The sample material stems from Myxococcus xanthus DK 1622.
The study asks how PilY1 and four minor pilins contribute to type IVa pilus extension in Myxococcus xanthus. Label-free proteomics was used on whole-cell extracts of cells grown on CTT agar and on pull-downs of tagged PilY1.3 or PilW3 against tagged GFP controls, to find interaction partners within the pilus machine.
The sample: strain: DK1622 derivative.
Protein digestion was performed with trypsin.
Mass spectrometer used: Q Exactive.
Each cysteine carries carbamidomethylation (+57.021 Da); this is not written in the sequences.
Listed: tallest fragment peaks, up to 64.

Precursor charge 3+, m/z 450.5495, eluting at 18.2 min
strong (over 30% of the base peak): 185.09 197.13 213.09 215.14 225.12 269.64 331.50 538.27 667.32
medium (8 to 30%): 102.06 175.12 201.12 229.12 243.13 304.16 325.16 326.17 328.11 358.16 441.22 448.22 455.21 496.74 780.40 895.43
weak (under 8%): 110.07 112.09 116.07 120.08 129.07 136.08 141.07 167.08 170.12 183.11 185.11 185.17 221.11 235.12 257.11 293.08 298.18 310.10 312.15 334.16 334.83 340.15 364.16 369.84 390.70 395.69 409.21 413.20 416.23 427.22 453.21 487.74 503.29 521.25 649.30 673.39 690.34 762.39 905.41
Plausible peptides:
* ELDPDIEPHER (confidence 99%)
Modified residues: none | Elemental formula: C57H88N16O22 | Backbone bonds with an ion: 9 of 10 | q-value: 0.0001 | Species: Myxococcus xanthus | Stretches of unproven order: E1-L2
Peak assignments: y1 = 175.12 | y2 = 304.16 | y3 = 441.22 | y3(2+) = 221.11 | y4 = 538.27 | y4(2+) = 269.64 | y5 = 667.32 | y5(2+) = 334.16 | y6 = 780.40 | y6(2+) = 390.70 | y7 = 895.43 | y7(2+) = 448.22 | y8(2+) = 496.74 | y8(3+) = 331.50 | y9(3+) = 369.84 | b2 = 243.13 | b3 = 358.16 | b4 = 455.21 | y4-NH3 = 521.25 | y5-H2O = 649.30 | y5-H2O(2+) = 325.16 | y6-H2O = 762.39 | y8-H2O(2+) = 487.74 | b2-H2O = 225.12 | b3-H2O = 340.15 | a1 = 102.06 | a2 = 215.14 | a4 = 427.22 | int(DP-CO) = 185.09 | int(LD-CO) = 201.12 | int(DP) = 213.09 | int(LD) = 229.12 | int(PH) = 235.12 | int(LDP) = 326.17 | int(DPD) = 328.11 | int(EPH) = 364.16 | imm. H = 110.07 | imm. R-NH3 = 112.09